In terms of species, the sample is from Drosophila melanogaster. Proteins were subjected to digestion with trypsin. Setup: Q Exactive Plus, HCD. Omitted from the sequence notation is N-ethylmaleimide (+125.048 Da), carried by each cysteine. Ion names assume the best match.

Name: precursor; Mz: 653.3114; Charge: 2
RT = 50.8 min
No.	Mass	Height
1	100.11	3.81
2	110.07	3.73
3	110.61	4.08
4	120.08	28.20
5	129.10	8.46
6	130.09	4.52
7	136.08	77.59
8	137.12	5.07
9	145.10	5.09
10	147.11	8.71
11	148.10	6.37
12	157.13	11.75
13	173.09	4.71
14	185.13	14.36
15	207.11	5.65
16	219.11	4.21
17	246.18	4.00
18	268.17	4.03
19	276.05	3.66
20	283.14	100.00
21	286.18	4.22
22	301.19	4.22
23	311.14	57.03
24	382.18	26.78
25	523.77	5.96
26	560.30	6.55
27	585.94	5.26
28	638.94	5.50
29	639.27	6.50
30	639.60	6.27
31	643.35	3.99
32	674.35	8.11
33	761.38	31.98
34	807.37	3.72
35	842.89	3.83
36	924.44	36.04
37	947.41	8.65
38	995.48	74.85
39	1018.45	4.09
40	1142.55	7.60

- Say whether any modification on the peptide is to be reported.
  Modifications to report: none.

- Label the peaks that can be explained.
  * 147.11 = y1 +K
* 246.18 = y2 +V
* 560.30 = y5 +GQE
* 674.35 = y6 +N
* 761.38 = y7 +S
* 924.44 = y8 +Y
* 995.48 = y9 +A
* 1142.55 = y10 +F
* 311.14 = b2 +YF
* 382.18 = b3 +A
* 129.10 = y1-H2O
* 130.09 = y1-NH3
* 283.14 = a2
* 219.11 = int FA
* 120.08 = immonium F
* 136.08 = immonium Y

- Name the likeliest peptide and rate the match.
  1. YFAYSNGQEVK (99%)